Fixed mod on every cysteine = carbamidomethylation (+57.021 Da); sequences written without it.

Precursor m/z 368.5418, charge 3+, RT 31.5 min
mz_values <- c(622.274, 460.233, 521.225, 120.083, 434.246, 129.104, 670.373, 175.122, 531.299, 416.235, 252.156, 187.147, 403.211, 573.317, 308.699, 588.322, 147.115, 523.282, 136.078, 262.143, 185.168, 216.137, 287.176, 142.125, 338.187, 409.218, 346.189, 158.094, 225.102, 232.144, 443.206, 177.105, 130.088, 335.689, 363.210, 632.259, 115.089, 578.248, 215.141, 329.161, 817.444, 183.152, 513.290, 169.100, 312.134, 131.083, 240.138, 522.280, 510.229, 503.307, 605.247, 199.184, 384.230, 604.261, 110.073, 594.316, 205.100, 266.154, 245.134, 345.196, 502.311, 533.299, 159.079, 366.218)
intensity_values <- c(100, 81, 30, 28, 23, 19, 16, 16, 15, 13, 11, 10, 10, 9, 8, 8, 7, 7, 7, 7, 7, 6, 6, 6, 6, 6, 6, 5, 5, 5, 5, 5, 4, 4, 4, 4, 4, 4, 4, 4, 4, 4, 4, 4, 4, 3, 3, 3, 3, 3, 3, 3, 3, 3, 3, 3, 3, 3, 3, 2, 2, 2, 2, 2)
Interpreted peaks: 175.12 [y1] | 232.14 [y2] | 346.19 [y3] | 403.21 [y4] | 460.23 [y5] | 573.32 [y6] | 670.37 [y7] | 335.69 [y7 2+] | 817.44 [y8] | 159.08 [b2] | 287.18 [b3] | 434.25 [b4] | 531.30 [b5] | 266.15 [b5 2+] | 158.09 [y1-NH3] | 329.16 [y3-NH3] | 443.21 [y5-NH3] | 416.24 [b4-H2O] | 513.29 [b5-H2O] | 131.08 [a2] | 503.31 [a5] | 216.14 [int. SK] | 245.13 [int. FP] | 345.20 [int. SKF-H2O] | 363.21 [int. SKF] | 120.08 [F immonium]
Best candidate: ASKFPLGGNGR, 99%
Chemical formula: C48H78N16O14
Error: +13.8 ppm
Cleavages seen: 9 of 10
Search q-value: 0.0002
Observed mass: 1102.604 Da
Residues the ladder does not order: A1-S2

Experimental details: Conditions of this sample: material: bacterial cells; medium: meat simulation medium; time: exponential growth phase. The digesting enzyme was trypsin. For these measurements the instrument was Q Exactive HF-X and fragmentation was done by HCD.